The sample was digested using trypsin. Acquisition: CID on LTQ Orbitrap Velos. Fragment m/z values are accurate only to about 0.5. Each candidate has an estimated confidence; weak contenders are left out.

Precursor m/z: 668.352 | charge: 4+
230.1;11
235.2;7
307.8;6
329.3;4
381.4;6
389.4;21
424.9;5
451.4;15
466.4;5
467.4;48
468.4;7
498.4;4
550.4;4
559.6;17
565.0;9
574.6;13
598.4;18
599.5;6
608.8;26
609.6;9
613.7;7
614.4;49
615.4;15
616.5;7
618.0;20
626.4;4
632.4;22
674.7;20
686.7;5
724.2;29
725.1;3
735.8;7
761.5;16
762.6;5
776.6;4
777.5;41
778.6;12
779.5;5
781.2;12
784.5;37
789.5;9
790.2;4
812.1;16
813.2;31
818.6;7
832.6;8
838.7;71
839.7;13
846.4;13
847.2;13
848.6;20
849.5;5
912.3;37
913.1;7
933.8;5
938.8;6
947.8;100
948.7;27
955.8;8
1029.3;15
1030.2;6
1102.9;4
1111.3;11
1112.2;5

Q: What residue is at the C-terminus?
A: K, lysine.

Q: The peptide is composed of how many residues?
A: Residues: 17.

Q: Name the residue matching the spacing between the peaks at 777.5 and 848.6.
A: The distance between the peaks is 71.1, which fits the residue mass of alanine (A), 71.0.

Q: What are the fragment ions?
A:
ion	m/z
y1 +K[iTRAQ8plex]	451.4
y2 +M[Dioxidation]	614.4
y2++	307.8
y3 +Y	777.5
y3++	389.4
y4 +A	848.6
y4++	424.9
y5++ +F	498.4
b4	818.6
b5++ +L	466.4
b8++ +SES	618.0
b9++ +I	674.7
b10++ +V	724.2
b11++ +N	781.2
b12++ +D	838.7
b13++ +F	912.3
b14++ +A	947.8
b15++ +Y	1029.3
b2 or b7++	574.6
y2 iso1	615.4
y3 iso1	778.6
y4 iso1	849.5

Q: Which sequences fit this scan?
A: [iTRAQ8plex]-RLEDLSESIVNDFAYM[Dioxidation]K[iTRAQ8plex]
Estimated confidence: 0.90